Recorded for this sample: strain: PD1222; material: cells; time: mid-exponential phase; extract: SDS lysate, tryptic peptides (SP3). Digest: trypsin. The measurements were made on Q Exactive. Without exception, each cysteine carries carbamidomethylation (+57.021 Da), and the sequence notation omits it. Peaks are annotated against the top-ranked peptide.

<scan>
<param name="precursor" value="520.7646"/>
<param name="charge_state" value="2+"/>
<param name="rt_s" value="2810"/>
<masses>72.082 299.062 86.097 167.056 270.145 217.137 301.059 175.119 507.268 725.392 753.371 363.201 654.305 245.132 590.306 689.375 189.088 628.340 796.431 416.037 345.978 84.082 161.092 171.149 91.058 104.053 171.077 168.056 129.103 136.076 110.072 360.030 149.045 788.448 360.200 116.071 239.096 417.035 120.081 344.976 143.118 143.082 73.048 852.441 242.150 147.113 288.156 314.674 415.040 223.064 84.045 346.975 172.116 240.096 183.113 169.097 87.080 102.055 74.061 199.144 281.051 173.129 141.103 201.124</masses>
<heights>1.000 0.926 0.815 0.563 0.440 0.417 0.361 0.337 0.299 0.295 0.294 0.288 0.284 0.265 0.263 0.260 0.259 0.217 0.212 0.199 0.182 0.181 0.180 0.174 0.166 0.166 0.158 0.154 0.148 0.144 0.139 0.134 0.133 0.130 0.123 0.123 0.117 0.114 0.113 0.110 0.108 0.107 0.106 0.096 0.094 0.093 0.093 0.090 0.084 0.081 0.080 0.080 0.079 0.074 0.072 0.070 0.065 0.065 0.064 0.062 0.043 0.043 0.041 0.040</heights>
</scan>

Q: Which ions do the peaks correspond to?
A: 175.119 [y1 +R], 360.200 [y4 +GGA], 507.268 [y5 +F], 654.305 [y6 +M[Oxidation]], 753.371 [y7 +V], 852.441 [y8 +V], 189.088 [b2 +ST], 288.156 [b3 +V], 590.306 [y6-CH4SO], 689.375 [y7-CH4SO], 788.448 [y8-CH4SO], 171.077 [b2-H2O], 270.145 [b3-H2O], 161.092 [a2], 72.082 [immonium V], 74.061 [immonium T], 104.053 [immonium M], 120.081 [immonium F]

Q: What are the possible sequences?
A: STVVM[Oxidation]FGGAR
Confidence in the match: confident

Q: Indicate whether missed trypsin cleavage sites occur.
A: It has none.

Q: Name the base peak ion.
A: Peak at m/z 72.082, assigned immonium V: the immonium ion of valine.